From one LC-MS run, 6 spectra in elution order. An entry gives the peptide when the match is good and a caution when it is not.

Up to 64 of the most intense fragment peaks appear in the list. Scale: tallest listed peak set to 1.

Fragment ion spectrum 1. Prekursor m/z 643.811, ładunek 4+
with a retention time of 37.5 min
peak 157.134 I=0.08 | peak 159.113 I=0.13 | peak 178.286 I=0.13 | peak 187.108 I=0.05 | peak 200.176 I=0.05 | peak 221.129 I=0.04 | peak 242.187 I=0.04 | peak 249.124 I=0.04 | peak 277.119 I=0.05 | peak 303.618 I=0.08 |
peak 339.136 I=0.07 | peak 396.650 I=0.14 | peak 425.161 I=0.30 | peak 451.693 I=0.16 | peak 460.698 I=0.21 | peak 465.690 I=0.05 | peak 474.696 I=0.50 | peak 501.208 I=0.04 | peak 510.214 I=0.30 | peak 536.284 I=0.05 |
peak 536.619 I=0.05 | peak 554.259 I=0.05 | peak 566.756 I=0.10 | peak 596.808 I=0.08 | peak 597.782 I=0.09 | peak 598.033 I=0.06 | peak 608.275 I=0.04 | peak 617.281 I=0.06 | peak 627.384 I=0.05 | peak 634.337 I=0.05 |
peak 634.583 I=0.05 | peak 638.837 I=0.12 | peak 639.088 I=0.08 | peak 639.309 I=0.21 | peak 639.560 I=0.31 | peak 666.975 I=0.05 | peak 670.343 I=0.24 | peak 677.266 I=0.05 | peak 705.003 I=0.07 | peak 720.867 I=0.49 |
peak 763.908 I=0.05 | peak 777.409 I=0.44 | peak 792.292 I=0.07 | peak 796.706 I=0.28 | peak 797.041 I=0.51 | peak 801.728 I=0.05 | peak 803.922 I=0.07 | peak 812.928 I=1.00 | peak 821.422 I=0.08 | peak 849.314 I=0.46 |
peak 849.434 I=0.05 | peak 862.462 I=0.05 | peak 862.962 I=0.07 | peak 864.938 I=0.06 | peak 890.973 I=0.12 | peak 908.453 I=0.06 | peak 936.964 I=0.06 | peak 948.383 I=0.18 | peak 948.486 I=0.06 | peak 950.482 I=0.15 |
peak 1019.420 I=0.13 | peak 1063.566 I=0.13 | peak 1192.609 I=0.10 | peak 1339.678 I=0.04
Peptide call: SHHEDADGVALTFELTQSEETKK
Match confidence: high, 98%
Fragment ions:
m/z 634.337: y5
m/z 849.434: y7
m/z 950.482: y8
m/z 1063.566: y9
m/z 1192.609: y10
m/z 596.808: y10^2+
m/z 1339.678: y11
m/z 670.343: y11^2+
m/z 720.867: y12^2+
m/z 777.409: y13^2+
m/z 812.928: y14^2+
m/z 862.462: y15^2+
m/z 890.973: y16^2+
m/z 948.486: y17^2+
m/z 303.618: b5^2+
m/z 677.266: b6
m/z 339.136: b6^2+
m/z 792.292: b7
m/z 396.650: b7^2+
m/z 849.314: b8
m/z 425.161: b8^2+
m/z 948.383: b9
m/z 474.696: b9^2+
m/z 1019.420: b10
m/z 510.214: b10^2+
m/z 566.756: b11^2+
m/z 617.281: b12^2+
m/z 803.922: y14-H2O^2+
m/z 465.690: b9-H2O^2+
m/z 501.208: b10-H2O^2+
m/z 608.275: b12-H2O^2+
m/z 639.309: p-H2O^4+
m/z 639.560: p-NH3^4+
m/z 221.129: internal TF-CO
m/z 249.124: internal TF
m/z 277.119: internal FE
m/z 862.962: y15^2+ M+1

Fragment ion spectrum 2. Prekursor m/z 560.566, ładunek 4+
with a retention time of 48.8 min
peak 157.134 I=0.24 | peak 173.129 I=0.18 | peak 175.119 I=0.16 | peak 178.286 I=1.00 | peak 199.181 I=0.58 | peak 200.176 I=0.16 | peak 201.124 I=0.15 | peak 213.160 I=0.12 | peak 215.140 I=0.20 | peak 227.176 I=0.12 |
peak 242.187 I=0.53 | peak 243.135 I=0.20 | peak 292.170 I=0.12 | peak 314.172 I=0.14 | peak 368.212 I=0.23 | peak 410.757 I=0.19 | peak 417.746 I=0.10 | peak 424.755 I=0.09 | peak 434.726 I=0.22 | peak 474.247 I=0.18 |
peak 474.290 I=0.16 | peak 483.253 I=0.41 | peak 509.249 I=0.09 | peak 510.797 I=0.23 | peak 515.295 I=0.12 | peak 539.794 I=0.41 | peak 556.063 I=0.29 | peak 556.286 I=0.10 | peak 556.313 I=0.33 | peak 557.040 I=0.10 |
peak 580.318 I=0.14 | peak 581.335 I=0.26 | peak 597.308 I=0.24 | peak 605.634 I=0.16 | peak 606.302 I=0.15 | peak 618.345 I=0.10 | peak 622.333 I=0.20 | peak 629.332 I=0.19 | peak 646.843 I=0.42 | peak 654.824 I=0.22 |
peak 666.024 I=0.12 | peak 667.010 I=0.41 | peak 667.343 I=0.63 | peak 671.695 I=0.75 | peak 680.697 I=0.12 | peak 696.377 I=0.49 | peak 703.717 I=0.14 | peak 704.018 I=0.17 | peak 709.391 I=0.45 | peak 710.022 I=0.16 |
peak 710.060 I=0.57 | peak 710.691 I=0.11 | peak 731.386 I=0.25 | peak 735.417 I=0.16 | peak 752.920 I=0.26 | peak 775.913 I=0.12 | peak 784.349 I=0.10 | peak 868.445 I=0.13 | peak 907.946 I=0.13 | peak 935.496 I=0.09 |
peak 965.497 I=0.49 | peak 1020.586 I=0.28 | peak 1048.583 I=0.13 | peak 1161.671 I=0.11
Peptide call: ILKDHQIVVDIPHGEAWLR
Match confidence: high, 99%
Fragment ions:
m/z 175.119: y1
m/z 731.386: y6
m/z 868.445: y7
m/z 434.726: y7^2+
m/z 965.497: y8
m/z 483.253: y8^2+
m/z 539.794: y9^2+
m/z 597.308: y10^2+
m/z 646.843: y11^2+
m/z 696.377: y12^2+
m/z 752.920: y13^2+
m/z 671.695: y17^3+
m/z 709.391: y18^3+
m/z 227.176: b2
m/z 735.417: b6
m/z 368.212: b6^2+
m/z 424.755: b7^2+
m/z 1161.671: b10
m/z 581.335: b10^2+
m/z 474.247: y8-H2O^2+
m/z 199.181: a2
m/z 556.063: p-H2O^4+
m/z 556.313: p-NH3^4+
m/z 213.160: internal IV
m/z 242.187: internal LK
m/z 314.172: internal VVD
m/z 509.249: internal KDHQ

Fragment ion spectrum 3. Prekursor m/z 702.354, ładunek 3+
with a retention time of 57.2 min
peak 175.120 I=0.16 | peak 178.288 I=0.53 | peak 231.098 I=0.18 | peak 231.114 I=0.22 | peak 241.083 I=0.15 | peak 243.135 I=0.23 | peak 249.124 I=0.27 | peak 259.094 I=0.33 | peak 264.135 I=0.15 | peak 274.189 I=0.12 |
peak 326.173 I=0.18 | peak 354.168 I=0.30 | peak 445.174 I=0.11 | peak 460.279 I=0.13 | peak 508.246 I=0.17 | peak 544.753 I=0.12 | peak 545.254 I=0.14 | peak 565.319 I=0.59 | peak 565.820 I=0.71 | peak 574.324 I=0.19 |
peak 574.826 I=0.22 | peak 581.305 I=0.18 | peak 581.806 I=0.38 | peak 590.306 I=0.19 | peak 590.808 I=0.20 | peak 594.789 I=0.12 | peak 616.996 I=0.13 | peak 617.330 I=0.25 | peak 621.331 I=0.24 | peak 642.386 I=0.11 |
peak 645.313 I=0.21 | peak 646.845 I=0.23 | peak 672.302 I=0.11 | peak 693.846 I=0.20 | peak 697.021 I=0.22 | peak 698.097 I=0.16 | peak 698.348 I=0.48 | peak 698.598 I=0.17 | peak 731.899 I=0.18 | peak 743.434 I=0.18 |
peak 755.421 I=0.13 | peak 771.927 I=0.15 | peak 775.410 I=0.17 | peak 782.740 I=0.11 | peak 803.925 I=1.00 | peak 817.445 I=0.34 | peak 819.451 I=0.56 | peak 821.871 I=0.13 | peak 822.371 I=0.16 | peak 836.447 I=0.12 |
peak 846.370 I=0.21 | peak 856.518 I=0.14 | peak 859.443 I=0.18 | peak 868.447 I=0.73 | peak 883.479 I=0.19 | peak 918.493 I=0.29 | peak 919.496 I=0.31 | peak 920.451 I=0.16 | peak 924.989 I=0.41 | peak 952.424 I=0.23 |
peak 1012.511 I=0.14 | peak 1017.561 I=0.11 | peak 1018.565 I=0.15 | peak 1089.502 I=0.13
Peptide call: M(+15.99)QEEIAQLEVTGESGAGLVK
Match confidence: low, 60%
Fragment ions:
m/z 817.445: y9
m/z 918.493: y10
m/z 1017.561: y11
m/z 846.370: b7
m/z 621.331: y13-H2O^2+
m/z 919.496: y10 M+1

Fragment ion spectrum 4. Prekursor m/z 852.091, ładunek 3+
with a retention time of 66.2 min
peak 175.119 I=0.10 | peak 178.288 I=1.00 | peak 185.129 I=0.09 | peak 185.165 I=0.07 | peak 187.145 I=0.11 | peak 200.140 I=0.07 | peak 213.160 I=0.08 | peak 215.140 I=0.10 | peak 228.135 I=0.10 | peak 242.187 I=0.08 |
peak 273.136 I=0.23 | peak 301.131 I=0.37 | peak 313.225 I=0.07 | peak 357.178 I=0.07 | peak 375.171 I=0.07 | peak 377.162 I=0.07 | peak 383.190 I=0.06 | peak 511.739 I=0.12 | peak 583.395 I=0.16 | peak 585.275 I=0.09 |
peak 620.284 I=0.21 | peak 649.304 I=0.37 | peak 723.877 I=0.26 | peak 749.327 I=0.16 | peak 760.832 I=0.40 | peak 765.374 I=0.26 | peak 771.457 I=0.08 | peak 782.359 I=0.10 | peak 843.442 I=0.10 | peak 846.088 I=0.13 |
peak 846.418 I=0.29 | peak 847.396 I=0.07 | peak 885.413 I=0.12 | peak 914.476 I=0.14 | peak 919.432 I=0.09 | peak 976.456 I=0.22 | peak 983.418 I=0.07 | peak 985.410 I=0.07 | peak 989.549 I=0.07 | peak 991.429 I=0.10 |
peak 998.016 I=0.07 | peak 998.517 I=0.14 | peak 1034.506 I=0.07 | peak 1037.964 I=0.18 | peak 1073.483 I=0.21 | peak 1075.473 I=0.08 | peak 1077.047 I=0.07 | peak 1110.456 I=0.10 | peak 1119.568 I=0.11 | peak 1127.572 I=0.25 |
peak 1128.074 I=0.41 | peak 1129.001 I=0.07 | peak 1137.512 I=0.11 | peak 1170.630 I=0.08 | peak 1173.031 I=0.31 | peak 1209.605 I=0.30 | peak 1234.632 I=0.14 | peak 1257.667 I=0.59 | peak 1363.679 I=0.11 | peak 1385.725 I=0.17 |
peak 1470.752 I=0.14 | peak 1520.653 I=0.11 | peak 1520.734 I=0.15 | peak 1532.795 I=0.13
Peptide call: HYTGTPVEHFQPFVLFTNYTR
Match confidence: fairly high, 90%
Fragment ions:
m/z 175.119: y1
m/z 914.476: y7
m/z 1257.667: y10
m/z 1385.725: y11
m/z 1532.795: y12
m/z 998.016: y16^2+
m/z 1077.047: y18^2+
m/z 1127.572: y19^2+
m/z 301.131: b2
m/z 885.413: b8
m/z 511.739: b9^2+
m/z 585.275: b10^2+
m/z 649.304: b11^2+
m/z 273.136: a2
m/z 846.088: p-H2O^3+
m/z 846.418: p-NH3^3+
m/z 357.178: internal TGTP
m/z 998.517: y16^2+ M+1
m/z 1128.074: y19^2+ M+1

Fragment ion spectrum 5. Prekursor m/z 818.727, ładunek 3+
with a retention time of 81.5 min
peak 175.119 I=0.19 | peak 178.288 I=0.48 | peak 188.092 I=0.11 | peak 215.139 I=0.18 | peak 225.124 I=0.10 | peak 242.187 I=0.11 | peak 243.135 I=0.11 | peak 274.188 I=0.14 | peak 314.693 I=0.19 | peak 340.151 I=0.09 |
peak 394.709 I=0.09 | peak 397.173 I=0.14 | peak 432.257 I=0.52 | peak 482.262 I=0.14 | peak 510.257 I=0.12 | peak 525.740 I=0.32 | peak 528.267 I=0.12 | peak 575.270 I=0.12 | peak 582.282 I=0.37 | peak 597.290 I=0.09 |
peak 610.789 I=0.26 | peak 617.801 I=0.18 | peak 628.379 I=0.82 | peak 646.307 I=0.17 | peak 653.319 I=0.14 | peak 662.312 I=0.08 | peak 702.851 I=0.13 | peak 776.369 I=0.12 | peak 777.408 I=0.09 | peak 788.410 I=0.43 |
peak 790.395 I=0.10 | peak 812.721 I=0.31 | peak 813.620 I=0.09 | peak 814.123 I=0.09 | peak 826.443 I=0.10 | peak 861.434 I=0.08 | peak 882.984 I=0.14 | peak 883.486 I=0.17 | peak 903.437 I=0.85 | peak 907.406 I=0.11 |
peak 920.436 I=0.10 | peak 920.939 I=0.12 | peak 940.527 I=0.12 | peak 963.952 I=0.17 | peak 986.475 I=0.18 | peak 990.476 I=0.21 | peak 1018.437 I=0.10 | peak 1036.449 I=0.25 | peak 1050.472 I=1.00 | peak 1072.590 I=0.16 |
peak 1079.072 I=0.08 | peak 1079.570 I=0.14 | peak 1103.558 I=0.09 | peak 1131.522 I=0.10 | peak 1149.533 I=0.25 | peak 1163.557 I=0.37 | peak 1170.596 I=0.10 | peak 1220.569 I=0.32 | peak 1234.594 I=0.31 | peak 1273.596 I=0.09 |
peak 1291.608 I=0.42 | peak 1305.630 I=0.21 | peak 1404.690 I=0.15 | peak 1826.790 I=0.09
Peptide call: ELDGLSYEEIAAIM(+15.99)DC(+57.02)PVGTVR
Match confidence: high, 99%
Fragment ions:
m/z 175.119: y1
m/z 274.188: y2
m/z 432.257: y4
m/z 628.379: y6
m/z 314.693: y6^2+
m/z 788.410: y7
m/z 394.709: y7^2+
m/z 903.437: y8
m/z 1050.472: y9
m/z 525.740: y9^2+
m/z 1163.557: y10
m/z 582.282: y10^2+
m/z 1234.594: y11
m/z 617.801: y11^2+
m/z 1305.630: y12
m/z 653.319: y12^2+
m/z 920.436: y16^2+
m/z 963.952: y17^2+
m/z 243.135: b2
m/z 528.267: b5
m/z 907.406: b8
m/z 1036.449: b9
m/z 1149.533: b10
m/z 1220.569: b11
m/z 1291.608: b12
m/z 1404.690: b13
m/z 1826.790: b16
m/z 986.475: y9-CH4SO
m/z 1170.596: y11-CH4SO
m/z 225.124: b2-H2O
m/z 340.151: b3-H2O
m/z 397.173: b4-H2O
m/z 510.257: b5-H2O
m/z 597.290: b6-H2O
m/z 1018.437: b9-H2O
m/z 1131.522: b10-H2O
m/z 1273.596: b12-H2O
m/z 215.139: a2
m/z 812.721: p-H2O^3+
m/z 920.939: y16^2+ M+1

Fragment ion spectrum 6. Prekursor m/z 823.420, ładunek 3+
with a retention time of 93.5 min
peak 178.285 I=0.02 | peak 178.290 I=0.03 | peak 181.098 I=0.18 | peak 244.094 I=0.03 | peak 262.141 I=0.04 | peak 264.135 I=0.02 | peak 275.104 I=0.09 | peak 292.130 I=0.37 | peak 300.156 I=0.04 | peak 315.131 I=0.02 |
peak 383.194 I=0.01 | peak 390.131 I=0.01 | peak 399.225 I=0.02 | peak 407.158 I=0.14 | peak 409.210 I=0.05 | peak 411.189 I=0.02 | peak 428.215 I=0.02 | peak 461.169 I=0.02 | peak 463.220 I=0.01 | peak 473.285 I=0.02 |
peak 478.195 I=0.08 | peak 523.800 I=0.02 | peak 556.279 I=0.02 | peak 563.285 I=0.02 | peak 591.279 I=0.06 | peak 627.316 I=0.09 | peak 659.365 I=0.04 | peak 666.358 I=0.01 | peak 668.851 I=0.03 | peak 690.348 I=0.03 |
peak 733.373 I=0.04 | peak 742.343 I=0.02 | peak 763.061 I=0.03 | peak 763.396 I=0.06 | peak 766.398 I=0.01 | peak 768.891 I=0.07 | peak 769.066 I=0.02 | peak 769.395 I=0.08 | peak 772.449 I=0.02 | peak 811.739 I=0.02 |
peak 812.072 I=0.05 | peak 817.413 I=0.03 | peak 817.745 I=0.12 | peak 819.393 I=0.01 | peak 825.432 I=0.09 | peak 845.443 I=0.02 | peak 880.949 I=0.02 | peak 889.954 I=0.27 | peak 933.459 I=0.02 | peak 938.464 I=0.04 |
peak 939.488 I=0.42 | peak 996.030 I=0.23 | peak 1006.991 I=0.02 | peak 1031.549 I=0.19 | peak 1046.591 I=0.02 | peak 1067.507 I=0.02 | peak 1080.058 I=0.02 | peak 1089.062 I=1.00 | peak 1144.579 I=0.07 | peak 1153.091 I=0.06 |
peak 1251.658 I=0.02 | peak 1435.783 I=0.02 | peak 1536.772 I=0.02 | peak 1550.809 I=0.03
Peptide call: YQDALVELAELREPVDAFFDK
Match confidence: high, 99%
Fragment ions:
m/z 262.141: y2
m/z 409.210: y3
m/z 556.279: y4
m/z 627.316: y5
m/z 742.343: y6
m/z 938.464: y8
m/z 1067.507: y9
m/z 668.851: y11^2+
m/z 733.373: y12^2+
m/z 1536.772: y13
m/z 768.891: y13^2+
m/z 825.432: y14^2+
m/z 889.954: y15^2+
m/z 939.488: y16^2+
m/z 996.030: y17^2+
m/z 1031.549: y18^2+
m/z 1089.062: y19^2+
m/z 1153.091: y20^2+
m/z 769.066: y20^3+
m/z 292.130: b2
m/z 407.158: b3
m/z 478.195: b4
m/z 591.279: b5
m/z 690.348: b6
m/z 819.393: b7
m/z 880.949: y15-H2O^2+
m/z 1080.058: y19-H2O^2+
m/z 1144.579: y20-NH3^2+
m/z 275.104: b2-NH3
m/z 390.131: b3-NH3
m/z 461.169: b4-NH3
m/z 264.135: a2
m/z 563.285: a5
m/z 817.413: p-H2O^3+
m/z 817.745: p-NH3^3+
m/z 244.094: internal QD
m/z 300.156: internal DAL
m/z 315.131: internal QDA
m/z 383.194: internal PVDA
m/z 399.225: internal DALV
m/z 428.215: internal QDAL
m/z 769.395: y13^2+ M+1

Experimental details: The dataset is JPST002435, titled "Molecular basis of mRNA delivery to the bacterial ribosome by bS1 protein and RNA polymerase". organism=Escherichia coli. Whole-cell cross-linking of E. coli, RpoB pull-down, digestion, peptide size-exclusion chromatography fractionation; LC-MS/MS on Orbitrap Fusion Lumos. Sample conditions: fraction: peptide SEC fraction 8. Digestion: trypsin. Recorded with HCD fragmentation (instrument: Orbitrap Fusion Lumos).